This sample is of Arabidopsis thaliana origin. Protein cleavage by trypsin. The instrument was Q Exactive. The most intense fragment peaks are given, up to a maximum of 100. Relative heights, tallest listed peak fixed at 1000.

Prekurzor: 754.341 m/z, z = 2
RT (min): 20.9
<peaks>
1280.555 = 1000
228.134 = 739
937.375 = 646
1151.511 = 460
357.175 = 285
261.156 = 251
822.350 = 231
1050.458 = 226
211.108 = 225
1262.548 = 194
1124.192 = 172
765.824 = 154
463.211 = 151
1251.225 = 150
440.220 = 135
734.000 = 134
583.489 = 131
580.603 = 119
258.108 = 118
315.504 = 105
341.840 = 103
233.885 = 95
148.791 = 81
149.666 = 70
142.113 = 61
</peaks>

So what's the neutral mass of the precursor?
Take the m/z, subtract 1.00728, multiply what remains by 2, and you get 1506.667 Da.

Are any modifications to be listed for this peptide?
None to report.

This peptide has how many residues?
A total of 13 residues.

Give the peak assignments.
b2-NH3 211.108
b2 228.134
int. QE 258.108
y2 261.156
b3 357.175
b4-H2O 440.220
y4 463.211
y7 822.350
y8 937.375
y9 1050.458
y10 1151.511
y11-H2O 1262.548
y11 1280.555

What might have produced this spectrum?
VQETIDTEESDNK
Posterior probability: 0.99
Alternative assignments: nothing close